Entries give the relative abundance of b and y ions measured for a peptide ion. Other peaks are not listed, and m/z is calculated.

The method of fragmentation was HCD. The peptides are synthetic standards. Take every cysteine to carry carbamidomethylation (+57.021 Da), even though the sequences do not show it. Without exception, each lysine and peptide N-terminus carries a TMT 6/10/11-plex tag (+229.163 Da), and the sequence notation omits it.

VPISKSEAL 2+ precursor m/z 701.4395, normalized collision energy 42
203.139	1	y2
329.239	100	b1
426.291	6	b2
492.336	3	b5²⁺
535.852	2	b6²⁺
537.324	2	y8²⁺
539.375	7	b3
600.374	9	b7²⁺
626.407	4	b4
635.892	2	b8²⁺
776.472	8	y5
863.504	22	y6
976.588	7	y7
1073.640	49	y8

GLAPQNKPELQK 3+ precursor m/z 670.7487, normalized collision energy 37
287.192	22	b1
376.276	32	y1
400.276	48	b2
422.260	3	y5²⁺
471.313	85	b3
504.334	20	y2
568.366	1	b4
584.366	55	b7²⁺
600.889	11	y6²⁺
617.418	28	y3
632.893	2	b8²⁺
657.911	12	y7²⁺
696.424	12	b5
697.414	40	b9²⁺
721.940	4	y8²⁺
746.461	7	y4
753.956	9	b10²⁺
770.467	68	y9²⁺
805.985	22	y10²⁺
810.467	17	b6
817.985	10	b11²⁺
843.514	100	y5
862.527	5	y11²⁺
1167.725	6	b7
1200.772	2	y6
1314.815	2	y7
1539.926	4	y9

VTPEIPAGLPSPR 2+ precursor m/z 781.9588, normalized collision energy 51
175.119	38	y1
272.172	32	y2
329.239	100	b1
359.204	5	y3
430.286	58	b2
456.257	27	y4
527.339	2	b3
569.341	3	y5
626.362	7	y6
656.382	70	b4
697.399	5	y7
769.466	17	b5
794.452	18	y8
907.536	8	y9
1036.579	2	y10
1133.631	3	y11

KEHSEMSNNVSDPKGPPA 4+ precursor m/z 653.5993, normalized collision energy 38
187.108	31	y2
284.160	46	y3
341.182	10	y4
357.206	7	b5³⁺
398.250	28	y6²⁺
400.886	6	b6³⁺
427.268	11	b3²⁺
429.897	6	b7³⁺
467.911	12	b8³⁺
470.784	8	b4²⁺
505.926	18	b9³⁺
535.306	36	b5²⁺
538.949	5	b10³⁺
600.826	32	b6²⁺
644.342	18	b7²⁺
701.363	60	b8²⁺
757.738	11	b14³⁺
758.385	100	b9²⁺
795.493	66	y6
807.919	13	b10²⁺
851.435	7	b11²⁺
908.949	21	b12²⁺
910.520	9	y7
997.552	18	y8

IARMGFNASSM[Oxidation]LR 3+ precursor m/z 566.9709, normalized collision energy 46
175.119	100	y1
285.700	17	b3²⁺
288.203	23	y2
343.254	47	b1
351.220	1	b4²⁺
379.731	7	b5²⁺
414.291	27	b2
453.265	11	b6²⁺
510.287	56	b7²⁺
522.270	10	y4
545.805	20	b8²⁺
570.393	2	b3
589.321	28	b9²⁺
609.302	3	y5
632.837	15	b10²⁺
706.355	5	b11²⁺
1019.566	6	b7
1264.667	2	b10

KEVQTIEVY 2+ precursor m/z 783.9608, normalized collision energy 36
182.081	10	y1
281.150	4	y2
472.302	64	b4²⁺
522.826	100	b5²⁺
579.368	37	b6²⁺
587.428	6	b1
643.890	73	b7²⁺
693.424	4	b8²⁺
716.471	14	b2
815.539	10	b3
943.598	19	b4
1044.645	18	b5
1157.729	6	b6
1286.772	8	b7

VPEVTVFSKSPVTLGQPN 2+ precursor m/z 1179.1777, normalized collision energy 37
133.061	4	y1
230.114	36	y2
329.239	100	b1
426.291	1	b2
555.334	11	b3
654.402	6	b4
723.442	4	b9²⁺
755.450	5	b5
766.958	9	b10²⁺
854.518	4	b6
865.019	8	b12²⁺
915.542	8	b13²⁺
972.085	4	b14²⁺
1000.595	6	b15²⁺
1001.587	3	b7
1064.625	8	b16²⁺
1088.619	1	b8

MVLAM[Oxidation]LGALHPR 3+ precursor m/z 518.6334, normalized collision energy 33
175.119	5	y1
205.119	8	y3²⁺
261.661	5	y4²⁺
272.172	34	y2
297.180	4	y5²⁺
325.690	16	y6²⁺
361.211	4	b1
382.232	10	y7²⁺
409.231	26	y3
455.750	6	y8²⁺
460.279	21	b2
491.269	3	y9²⁺
522.315	25	y4
573.363	40	b3
593.352	28	y5
641.864	3	b10²⁺
644.400	93	b4
650.373	100	y6
763.457	35	y7
791.436	37	b5
904.520	2	b6
910.493	3	y8
961.541	2	b7
981.530	1	y9
1032.578	4	b8
1145.662	2	b9

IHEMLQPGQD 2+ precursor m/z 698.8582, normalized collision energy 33
262.103	19	y2
319.125	14	y3
343.254	9	b1
416.178	100	y4
427.244	10	b5²⁺
480.313	17	b2
491.273	21	b6²⁺
568.310	5	b8²⁺
609.356	29	b3
740.396	36	b4
853.480	46	b5
981.539	67	b6

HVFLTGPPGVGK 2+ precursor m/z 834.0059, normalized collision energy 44
367.229	100	b1
376.276	12	y1
433.297	31	y2
466.298	56	b2
532.366	7	y3
589.387	8	y4
613.366	37	b3
686.440	26	y5
726.450	11	b4
783.493	30	y6
827.498	4	b5
840.514	18	y7
884.519	4	b6
941.562	8	y8
981.572	1	b7
1054.646	3	y9
1201.714	3	y10
1300.783	1	y11

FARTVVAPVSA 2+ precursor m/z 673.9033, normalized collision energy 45
177.087	66	y2
276.155	7	y3
373.208	20	y4
377.239	44	b1
402.750	77	b5²⁺
448.276	35	b2
452.284	100	b6²⁺
487.803	75	b7²⁺
536.329	54	b8²⁺
585.863	6	b9²⁺
604.377	18	b3
629.379	3	b10²⁺
705.424	15	b4
743.430	7	y8
804.493	41	b5
899.531	4	y9
903.561	38	b6
970.568	4	y10
974.598	31	b7
1071.651	3	b8

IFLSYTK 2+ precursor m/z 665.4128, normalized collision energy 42
343.254	100	b1
376.276	46	y1
477.323	49	y2
490.323	85	b2
603.407	33	b3
640.387	28	y3
690.439	32	b4
727.419	46	y4
840.503	22	y5
853.502	8	b5
954.550	4	b6
987.571	29	y6